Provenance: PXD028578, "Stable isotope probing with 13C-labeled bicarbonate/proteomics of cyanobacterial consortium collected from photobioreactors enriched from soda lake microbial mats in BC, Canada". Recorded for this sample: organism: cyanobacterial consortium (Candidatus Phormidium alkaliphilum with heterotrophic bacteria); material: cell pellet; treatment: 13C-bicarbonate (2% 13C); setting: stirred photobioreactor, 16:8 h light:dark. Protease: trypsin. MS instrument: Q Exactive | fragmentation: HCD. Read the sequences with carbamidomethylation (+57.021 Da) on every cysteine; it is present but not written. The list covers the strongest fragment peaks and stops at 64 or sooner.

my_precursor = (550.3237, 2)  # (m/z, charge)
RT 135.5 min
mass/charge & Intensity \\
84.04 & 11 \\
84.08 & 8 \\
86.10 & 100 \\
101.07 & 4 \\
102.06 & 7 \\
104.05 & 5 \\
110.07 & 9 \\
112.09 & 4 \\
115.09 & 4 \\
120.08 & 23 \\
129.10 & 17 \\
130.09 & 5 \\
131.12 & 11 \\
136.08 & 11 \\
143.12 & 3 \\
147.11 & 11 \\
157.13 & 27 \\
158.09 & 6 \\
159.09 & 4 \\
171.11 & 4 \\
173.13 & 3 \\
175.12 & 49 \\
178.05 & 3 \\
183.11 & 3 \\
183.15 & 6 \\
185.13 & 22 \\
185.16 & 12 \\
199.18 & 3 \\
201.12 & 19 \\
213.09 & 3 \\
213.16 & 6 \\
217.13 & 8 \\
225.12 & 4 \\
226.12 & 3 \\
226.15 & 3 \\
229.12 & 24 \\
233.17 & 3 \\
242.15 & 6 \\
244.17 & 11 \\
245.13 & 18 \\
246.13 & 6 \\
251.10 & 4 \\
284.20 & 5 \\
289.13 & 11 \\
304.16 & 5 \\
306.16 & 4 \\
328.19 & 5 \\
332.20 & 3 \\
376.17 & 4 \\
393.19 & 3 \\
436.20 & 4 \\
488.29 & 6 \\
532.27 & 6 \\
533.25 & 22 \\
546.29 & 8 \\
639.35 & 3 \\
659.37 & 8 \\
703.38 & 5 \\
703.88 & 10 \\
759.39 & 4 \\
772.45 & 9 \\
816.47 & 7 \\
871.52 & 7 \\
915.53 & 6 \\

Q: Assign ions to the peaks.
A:
86.10: imm. L/I
175.12: y1
229.12: b2
201.12: a2
84.04: imm. E-H2O
772.45: y6
659.37: y5
546.29: y4
871.52: y7
102.06: imm. E
158.09: y1-NH3
328.19: b3
304.16: y2
112.09: imm. R-NH3

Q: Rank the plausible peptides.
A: VEVLLLEER
Est. probability: 90%
Other possibilities: none

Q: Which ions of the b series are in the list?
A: b2 and b3.

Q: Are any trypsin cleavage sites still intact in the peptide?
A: Count: 0.

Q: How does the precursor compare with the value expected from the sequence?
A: Theoretical m/z 550.3215; mass error +4.0 ppm.

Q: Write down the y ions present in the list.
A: y1, y2, y4, y5, y6 and y7.